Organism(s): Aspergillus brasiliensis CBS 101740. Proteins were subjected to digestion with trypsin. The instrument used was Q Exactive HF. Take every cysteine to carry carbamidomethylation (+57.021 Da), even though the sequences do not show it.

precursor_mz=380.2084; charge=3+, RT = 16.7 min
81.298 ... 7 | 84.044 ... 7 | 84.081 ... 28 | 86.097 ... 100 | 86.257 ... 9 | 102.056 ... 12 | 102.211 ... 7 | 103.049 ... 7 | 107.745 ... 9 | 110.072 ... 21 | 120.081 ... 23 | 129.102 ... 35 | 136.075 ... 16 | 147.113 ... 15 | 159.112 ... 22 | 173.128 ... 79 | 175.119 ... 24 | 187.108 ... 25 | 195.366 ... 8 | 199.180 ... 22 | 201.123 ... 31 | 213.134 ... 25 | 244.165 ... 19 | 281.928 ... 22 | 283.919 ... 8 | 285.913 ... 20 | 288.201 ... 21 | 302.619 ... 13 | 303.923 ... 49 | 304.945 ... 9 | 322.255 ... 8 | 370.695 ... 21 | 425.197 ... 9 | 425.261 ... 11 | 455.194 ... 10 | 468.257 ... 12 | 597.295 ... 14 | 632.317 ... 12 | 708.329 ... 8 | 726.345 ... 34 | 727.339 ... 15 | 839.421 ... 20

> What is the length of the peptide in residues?
The peptide is 10 residues long.

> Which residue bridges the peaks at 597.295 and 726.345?
A difference of 129.050 is observed; it matches glutamate (E), residue mass 129.043.

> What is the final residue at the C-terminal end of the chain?
K, that is, lysine.

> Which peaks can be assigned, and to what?
147.11 = y1 +K; 244.17 = y2 +P; 468.26 = y4 +SH; 597.30 = y5 +E; 726.35 = y6 +E; 839.42 = y7 +I; 187.11 = b2 +VS; 129.10 = y1-H2O; 708.33 = y6-H2O; 159.11 = a2; 84.04 = imm E-H2O; 84.08 = imm K-NH3; 86.10 = imm L/I; 102.06 = imm E; 110.07 = imm H

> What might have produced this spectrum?
- VSIIEESHPK 99%

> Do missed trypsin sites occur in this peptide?
None.

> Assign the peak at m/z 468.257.
The peak at m/z 468.257 comes from y4, that is, the last 4 residues (SHPK), charge 1+.